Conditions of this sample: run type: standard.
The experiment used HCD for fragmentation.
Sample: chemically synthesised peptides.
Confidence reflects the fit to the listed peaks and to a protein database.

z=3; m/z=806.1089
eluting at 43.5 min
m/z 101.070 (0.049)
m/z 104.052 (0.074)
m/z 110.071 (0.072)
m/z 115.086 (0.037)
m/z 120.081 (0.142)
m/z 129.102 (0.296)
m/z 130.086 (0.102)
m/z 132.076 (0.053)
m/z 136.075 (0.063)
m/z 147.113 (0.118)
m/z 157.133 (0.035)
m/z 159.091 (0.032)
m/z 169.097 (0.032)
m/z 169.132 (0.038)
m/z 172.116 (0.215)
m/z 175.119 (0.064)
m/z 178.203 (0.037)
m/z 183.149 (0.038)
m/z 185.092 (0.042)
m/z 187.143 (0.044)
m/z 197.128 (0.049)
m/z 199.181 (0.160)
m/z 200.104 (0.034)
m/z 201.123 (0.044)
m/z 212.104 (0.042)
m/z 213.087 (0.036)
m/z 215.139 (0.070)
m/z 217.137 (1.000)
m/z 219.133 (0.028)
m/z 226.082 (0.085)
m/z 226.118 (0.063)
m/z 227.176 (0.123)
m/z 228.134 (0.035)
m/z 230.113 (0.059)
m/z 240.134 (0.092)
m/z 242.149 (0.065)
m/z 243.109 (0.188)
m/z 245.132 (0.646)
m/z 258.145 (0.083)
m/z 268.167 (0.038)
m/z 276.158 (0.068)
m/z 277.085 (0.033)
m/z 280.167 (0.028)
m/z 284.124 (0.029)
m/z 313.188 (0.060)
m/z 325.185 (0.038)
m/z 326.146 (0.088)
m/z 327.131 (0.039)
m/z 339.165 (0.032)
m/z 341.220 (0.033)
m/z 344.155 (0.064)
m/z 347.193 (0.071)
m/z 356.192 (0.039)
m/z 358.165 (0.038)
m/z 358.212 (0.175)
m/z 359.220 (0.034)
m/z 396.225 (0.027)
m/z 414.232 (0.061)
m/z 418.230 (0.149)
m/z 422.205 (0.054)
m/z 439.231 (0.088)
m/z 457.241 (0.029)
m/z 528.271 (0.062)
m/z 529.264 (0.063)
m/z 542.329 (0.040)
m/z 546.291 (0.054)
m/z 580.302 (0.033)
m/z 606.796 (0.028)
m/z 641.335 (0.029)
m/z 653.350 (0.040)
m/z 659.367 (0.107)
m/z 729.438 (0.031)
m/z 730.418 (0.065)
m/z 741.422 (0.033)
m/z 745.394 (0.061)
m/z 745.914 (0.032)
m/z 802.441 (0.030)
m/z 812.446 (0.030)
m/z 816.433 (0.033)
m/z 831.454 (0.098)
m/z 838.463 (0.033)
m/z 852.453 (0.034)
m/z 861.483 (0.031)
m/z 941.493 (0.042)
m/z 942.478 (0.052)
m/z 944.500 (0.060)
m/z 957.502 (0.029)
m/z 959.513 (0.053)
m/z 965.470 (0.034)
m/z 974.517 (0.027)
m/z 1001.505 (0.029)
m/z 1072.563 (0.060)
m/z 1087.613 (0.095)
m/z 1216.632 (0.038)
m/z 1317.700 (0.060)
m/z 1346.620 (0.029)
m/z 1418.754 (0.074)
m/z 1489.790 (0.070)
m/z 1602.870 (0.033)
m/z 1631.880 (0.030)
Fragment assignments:
y1 +K	147.113
y2 +E	276.158
y3 +A	347.193
y4 +A	418.230
y5 +Q	546.291
y6 +L	659.367
y7 +A	730.418
y8 +T	831.454
y9 +Q	959.513
y10 +K	1087.613
y11 +E	1216.632
y12 +T	1317.700
y13 +T	1418.754
y14 +A	1489.790
y14^2+	745.394
y15 +L	1602.870
y16^2+ +T	852.453
b2 +ML	245.132
b3 +L	358.212
y1-H2O	129.102
y1-NH3	130.086
y2-H2O	258.145
y5-H2O	528.271
y5-NH3	529.264
y9-H2O	941.493
y9-NH3	942.478
a2	217.137
internal-TL-CO	187.143
internal-TL-H2O	197.128
internal-LL-CO	199.181
internal-QA	200.104
internal-QT-H2O	212.104
internal-TL	215.139
internal-LL	227.176
internal-LN	228.134
internal-QT	230.113
internal-LQ	242.149
internal-NQ	243.109
internal-ALQ	313.188
internal-NQT-H2O	326.146
internal-LLN	341.220
internal-NQT	344.155
internal-LNQ	356.192
internal-QTLA	414.232
internal-LNQT	457.241
immonium Q	101.070
immonium M	104.052
Candidate: MLLLNQTLATTEKQTALQAAEK 99%
Matched intensity: 68% | Backbone bonds with an ion: 18 of 21 | Order taken from the database: M1-L2, L4-Q6